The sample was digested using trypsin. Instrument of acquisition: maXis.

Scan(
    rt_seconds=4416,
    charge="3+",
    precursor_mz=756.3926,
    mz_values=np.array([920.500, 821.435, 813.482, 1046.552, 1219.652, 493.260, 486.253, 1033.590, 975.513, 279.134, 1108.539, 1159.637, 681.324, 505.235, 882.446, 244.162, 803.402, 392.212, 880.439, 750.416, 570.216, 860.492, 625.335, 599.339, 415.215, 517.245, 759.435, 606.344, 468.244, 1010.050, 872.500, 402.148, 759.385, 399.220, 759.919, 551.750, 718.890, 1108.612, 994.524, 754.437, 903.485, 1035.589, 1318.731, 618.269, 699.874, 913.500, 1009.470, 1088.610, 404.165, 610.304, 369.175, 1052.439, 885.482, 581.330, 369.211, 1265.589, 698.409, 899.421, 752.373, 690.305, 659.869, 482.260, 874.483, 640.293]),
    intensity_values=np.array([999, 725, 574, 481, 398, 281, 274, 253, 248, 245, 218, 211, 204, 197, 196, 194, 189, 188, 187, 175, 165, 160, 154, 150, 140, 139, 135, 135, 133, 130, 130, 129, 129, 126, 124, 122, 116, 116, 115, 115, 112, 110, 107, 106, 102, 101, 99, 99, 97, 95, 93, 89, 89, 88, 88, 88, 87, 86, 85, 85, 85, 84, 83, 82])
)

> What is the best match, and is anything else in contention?
HTNSQLAQEVLADFENLLPK (prob. 0.99)

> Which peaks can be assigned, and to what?
mz,ion
244.16,y2
505.24,b9^2
681.32,b6
752.37,b7
860.49,y7
880.44,b8
899.42,b16^2
975.51,y8
1009.47,b9
1046.55,y9
1108.54,b10
1159.64,y10

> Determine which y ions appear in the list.
y2, y7, y8, y9 and y10.

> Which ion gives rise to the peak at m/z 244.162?
The ion y2 gives the peak at m/z 244.162; it corresponds to the last 2 residues (PK), charge 1+.

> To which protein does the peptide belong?
Glutamate synthase 1 [NADH], chloroplastic (GLT1, Q9LV03), residues 1601 to 1620; the same sequence is also encoded elsewhere (other genes: 3).